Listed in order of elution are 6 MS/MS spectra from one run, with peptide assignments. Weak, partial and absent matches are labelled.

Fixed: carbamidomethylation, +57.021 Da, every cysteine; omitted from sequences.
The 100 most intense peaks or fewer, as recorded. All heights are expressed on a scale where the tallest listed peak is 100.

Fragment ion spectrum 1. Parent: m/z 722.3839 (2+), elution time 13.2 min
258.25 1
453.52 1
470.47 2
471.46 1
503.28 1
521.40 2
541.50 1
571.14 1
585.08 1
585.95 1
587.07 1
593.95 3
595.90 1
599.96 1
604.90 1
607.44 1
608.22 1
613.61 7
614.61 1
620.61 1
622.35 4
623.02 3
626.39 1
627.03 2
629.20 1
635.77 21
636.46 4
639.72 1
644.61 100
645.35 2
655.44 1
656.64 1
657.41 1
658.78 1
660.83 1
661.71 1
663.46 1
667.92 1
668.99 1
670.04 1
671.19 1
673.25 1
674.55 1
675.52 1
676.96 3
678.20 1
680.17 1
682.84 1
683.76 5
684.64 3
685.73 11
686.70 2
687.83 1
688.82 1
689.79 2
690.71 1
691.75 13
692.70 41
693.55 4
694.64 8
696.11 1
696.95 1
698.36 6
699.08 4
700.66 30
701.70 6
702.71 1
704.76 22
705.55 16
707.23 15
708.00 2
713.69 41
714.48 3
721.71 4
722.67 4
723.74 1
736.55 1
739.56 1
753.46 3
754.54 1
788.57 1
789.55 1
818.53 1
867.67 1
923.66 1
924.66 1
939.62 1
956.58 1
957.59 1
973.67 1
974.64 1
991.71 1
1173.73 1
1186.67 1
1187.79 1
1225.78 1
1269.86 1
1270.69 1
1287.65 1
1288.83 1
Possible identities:
1. RPAQSVNR[Methyl]GGMTR	good
Annotation: 644.61 = y12 2+ | 753.46 = b7 | 622.35 = b6-NH3 | 713.69 = precursor-H2O 2+ | 754.54 = b7 13C

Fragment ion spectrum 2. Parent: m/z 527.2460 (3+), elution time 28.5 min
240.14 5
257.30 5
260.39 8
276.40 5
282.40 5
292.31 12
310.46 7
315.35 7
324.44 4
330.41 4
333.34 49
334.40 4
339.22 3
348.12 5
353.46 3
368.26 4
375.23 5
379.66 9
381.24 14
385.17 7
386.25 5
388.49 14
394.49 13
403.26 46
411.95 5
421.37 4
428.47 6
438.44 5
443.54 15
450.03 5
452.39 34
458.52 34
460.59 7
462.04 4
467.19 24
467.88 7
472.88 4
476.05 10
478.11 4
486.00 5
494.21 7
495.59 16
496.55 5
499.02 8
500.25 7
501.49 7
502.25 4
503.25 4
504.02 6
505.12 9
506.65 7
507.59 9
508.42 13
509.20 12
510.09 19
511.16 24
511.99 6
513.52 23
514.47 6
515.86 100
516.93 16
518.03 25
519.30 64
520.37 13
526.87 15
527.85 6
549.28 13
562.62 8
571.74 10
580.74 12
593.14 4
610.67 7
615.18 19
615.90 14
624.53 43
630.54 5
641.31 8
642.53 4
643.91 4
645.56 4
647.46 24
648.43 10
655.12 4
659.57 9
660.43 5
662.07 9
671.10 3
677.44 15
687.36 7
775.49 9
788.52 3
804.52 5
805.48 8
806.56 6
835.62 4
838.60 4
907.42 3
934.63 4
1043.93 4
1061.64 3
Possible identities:
1. EQYQQQQQWGSR[Methyl]	firm
Annotation: 333.34 = y3 | 519.30 = y4 | 260.39 = y4 2+ | 647.46 = y5 | 775.49 = y6 | 388.49 = y6 2+ | 452.39 = y7 2+ | 515.86 = y8 2+ | 580.74 = y9 2+ | 662.07 = y10 2+ | 421.37 = b3 | 549.28 = b4 | 677.44 = b5 | 805.48 = b6 | 467.19 = b7 2+ | 1061.64 = b8 | 624.53 = b9 2+ | 394.49 = b6-H2O 2+ | 458.52 = b7-H2O 2+ | 403.26 = b6 2+ or b3-H2O | 520.37 = y4 13C | 648.43 = y5 13C | 806.56 = b6 13C

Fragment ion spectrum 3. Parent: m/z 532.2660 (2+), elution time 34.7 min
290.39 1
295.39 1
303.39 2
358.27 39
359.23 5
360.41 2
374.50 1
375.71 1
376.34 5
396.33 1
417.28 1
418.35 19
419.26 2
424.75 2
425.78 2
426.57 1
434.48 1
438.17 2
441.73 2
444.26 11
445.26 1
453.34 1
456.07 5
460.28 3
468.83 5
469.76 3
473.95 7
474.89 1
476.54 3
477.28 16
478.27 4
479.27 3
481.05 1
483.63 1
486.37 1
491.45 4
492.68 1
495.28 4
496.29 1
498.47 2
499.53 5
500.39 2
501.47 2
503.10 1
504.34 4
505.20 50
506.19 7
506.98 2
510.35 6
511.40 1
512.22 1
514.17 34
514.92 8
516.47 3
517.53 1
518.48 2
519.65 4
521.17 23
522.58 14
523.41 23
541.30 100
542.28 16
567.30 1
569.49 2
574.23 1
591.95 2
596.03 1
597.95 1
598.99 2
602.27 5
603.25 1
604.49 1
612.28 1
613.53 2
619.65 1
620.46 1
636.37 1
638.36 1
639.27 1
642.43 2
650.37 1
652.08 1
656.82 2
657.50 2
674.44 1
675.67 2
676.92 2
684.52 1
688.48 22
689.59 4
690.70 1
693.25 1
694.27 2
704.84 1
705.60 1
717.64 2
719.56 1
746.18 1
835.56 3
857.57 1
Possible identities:
1. EVM[Oxidation]FPPGTR[Methyl]	firm
Annotation: 444.26 = y4 | 541.30 = y5 | 688.48 = y6 | 835.56 = y7 | 418.35 = y7 2+ | 376.34 = b3 | 358.27 = b3-H2O | 505.20 = b4-H2O | 602.27 = b5-H2O | 495.28 = a4 | 359.23 = b3-H2O 13C | 445.26 = y4 13C | 506.19 = b4-H2O 13C | 542.28 = y5 13C | 603.25 = b5-H2O 13C | 689.59 = y6 13C

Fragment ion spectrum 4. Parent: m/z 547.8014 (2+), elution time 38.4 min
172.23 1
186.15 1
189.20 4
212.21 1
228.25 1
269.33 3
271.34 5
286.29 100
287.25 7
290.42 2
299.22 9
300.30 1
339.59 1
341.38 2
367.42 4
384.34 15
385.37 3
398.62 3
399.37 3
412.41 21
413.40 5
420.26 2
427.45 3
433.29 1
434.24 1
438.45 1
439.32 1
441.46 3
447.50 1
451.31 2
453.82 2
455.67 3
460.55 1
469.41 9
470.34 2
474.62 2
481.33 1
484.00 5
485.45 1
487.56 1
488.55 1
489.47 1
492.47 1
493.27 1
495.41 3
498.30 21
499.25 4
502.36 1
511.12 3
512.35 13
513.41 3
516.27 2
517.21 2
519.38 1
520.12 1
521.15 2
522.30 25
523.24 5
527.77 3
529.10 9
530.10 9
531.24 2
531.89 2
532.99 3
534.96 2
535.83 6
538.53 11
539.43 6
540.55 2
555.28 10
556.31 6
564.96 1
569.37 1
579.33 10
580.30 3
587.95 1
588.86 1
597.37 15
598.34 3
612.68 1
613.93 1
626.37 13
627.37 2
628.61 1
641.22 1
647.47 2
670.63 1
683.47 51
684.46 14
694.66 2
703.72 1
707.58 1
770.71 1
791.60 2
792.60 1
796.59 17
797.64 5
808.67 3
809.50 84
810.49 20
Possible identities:
1. AGGLLGAGPDPR[Methyl]	firm
Annotation: 189.20 = y1 | 286.29 = y2 | 498.30 = y4 | 555.28 = y5 | 626.37 = y6 | 683.47 = y7 | 796.59 = y8 | 299.22 = b4 | 412.41 = b5 | 469.41 = b6 | 597.37 = b8 | 809.50 = b10 | 269.33 = y2-NH3 | 522.30 = b7-H2O | 579.33 = b8-H2O | 271.34 = a4 | 384.34 = a5 | 512.35 = y11 2+ or a7 | 413.40 = b5 13C | 470.34 = b6 13C | 499.25 = y4 13C | 523.24 = b7-H2O 13C | 580.30 = b8-H2O 13C | 598.34 = b8 13C | 627.37 = y6 13C | 684.46 = y7 13C | 797.64 = y8 13C | 810.49 = b10 13C

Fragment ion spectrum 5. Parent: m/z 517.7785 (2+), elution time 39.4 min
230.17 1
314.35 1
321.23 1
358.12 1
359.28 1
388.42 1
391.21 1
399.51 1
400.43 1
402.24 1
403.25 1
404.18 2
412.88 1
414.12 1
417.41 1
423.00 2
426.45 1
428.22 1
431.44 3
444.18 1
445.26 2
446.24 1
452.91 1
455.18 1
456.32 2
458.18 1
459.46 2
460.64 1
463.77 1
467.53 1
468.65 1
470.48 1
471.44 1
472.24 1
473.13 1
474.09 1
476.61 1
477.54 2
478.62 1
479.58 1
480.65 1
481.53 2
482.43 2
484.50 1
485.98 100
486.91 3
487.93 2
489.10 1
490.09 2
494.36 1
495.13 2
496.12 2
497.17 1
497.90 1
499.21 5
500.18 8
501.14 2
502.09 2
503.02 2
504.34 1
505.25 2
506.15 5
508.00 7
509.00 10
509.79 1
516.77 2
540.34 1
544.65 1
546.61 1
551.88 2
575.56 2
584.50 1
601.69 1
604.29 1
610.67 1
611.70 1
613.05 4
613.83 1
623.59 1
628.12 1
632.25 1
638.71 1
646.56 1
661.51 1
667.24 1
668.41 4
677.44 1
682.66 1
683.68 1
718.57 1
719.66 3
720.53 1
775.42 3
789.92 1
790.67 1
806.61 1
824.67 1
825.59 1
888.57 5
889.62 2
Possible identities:
1. [Acetyl]-M[Oxidation]MLR[Methyl]GNLK	fair
2. [Acetyl]-MM[Oxidation]LR[Methyl]GNLK	speculative
The peaks do not settle the modification site.
Annotation for the leading candidate: 431.44 = y4 | 775.42 = b6 | 888.57 = b7 | 509.00 = precursor-H2O 2+ | 889.62 = b7 13C

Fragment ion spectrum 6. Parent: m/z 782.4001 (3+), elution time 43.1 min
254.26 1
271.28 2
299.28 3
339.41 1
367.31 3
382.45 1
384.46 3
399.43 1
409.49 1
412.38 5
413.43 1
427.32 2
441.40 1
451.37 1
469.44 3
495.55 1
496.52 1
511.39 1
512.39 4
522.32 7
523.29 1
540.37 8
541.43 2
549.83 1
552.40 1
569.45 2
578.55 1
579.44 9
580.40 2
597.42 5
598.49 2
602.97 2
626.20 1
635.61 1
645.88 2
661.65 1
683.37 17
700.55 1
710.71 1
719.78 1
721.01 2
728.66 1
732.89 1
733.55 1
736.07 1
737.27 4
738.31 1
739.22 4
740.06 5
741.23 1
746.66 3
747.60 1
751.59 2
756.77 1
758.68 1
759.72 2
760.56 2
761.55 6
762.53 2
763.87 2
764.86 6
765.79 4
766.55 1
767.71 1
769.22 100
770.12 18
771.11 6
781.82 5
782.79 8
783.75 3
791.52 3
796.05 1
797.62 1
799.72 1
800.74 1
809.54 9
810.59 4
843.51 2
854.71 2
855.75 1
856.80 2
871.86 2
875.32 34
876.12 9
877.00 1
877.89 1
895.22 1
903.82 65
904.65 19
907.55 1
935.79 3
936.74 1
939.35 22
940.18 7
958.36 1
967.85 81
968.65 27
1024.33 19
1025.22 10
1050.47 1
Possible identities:
1. AGGLLGAGPDPR[Methyl]GGGPM[Oxidation]GPGSGPNLR	good
Annotation: 769.22 = y16 2+ | 875.32 = y18 2+ | 903.82 = y19 2+ | 939.35 = y20 2+ | 967.85 = y21 2+ | 1024.33 = y22 2+ | 299.28 = b4 | 412.38 = b5 | 469.44 = b6 | 540.37 = b7 | 597.42 = b8 | 809.54 = b10 | 746.66 = b17 2+ | 522.32 = b7-H2O | 579.44 = b8-H2O | 791.52 = b10-H2O | 683.37 = y22 3+ or y7-NH3 | 413.43 = b5 13C | 523.29 = b7-H2O 13C | 541.43 = b7 13C | 580.40 = b8-H2O 13C | 598.49 = b8 13C | 810.59 = b10 13C

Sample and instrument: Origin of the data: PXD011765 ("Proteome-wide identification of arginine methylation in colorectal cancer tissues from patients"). The sample is from Homo sapiens. Sample conditions: material: colon tumour tissue, pooled from 10 patients; clinical group: colorectal cancer stage II and III. Proteolysis was carried out with trypsin. Tandem mass spectra were obtained on LTQ Orbitrap Velos by means of CID fragmentation. Fragments were measured at unit resolution, so match them within 0.5 m/z.